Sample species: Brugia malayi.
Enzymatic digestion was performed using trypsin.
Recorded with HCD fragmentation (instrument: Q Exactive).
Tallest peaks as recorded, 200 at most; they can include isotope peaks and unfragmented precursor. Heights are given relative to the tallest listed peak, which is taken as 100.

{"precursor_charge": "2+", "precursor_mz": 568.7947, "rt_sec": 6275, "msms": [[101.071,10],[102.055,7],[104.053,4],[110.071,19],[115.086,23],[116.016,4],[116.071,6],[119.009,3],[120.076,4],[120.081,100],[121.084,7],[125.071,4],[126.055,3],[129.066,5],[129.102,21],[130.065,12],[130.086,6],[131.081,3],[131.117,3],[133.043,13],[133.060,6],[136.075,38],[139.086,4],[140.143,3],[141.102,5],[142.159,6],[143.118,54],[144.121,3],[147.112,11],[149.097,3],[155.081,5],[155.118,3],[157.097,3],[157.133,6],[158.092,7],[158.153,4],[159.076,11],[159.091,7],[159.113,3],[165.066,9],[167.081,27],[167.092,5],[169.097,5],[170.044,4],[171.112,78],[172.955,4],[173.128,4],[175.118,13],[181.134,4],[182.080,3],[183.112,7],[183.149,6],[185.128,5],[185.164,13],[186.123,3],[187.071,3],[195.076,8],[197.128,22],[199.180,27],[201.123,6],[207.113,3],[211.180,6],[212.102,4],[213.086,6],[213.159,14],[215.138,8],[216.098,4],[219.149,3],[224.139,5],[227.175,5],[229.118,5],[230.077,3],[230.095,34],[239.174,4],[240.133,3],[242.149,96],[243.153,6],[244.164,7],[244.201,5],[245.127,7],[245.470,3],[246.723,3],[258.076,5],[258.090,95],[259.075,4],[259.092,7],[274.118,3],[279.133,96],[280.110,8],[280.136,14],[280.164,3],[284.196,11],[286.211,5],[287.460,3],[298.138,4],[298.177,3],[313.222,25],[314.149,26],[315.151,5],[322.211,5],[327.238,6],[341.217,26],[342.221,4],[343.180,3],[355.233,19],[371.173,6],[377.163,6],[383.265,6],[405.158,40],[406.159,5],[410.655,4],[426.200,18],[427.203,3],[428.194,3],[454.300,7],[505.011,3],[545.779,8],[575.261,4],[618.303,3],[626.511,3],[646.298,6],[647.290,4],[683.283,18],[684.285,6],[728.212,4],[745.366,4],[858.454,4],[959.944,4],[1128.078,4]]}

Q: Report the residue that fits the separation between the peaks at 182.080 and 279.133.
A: For a gap of 97.053, the match is proline (P), with residue mass 97.053.

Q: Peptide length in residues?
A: 10 residues in total.

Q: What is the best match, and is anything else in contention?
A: VAAVIPC(+57.02)FPY
Probability: 98%
Close rivals: none found

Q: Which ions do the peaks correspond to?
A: imm F (120.081), imm F iso1 (121.084), imm C(cam) (133.043), imm Y (136.075), a2 (143.118), a2 iso1 (144.121), b2 (171.112), y1 (182.080), b3-H2O (224.139), b3 (242.149), b3 iso1 (243.153), y2 (279.133), y2 iso1 (280.136), internal AVI (284.196), a4 (313.222), b4 (341.217), b4 iso1 (342.221), internal AAVI (355.233), internal IPC(+57.02) (371.173), internal PC(+57.02)F (405.158), internal PC(+57.02)F iso1 (406.159), y3 (426.200), y3 iso1 (427.203), b5 (454.300), y5 (683.283), y5 iso1 (684.285), b8 (858.454)

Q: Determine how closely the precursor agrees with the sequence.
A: We calculate m/z 568.7941, so the error is +1.1 ppm.

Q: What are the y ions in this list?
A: y1, y2, y3 and y5.

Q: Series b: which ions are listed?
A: b2, b3, b4, b5 and b8.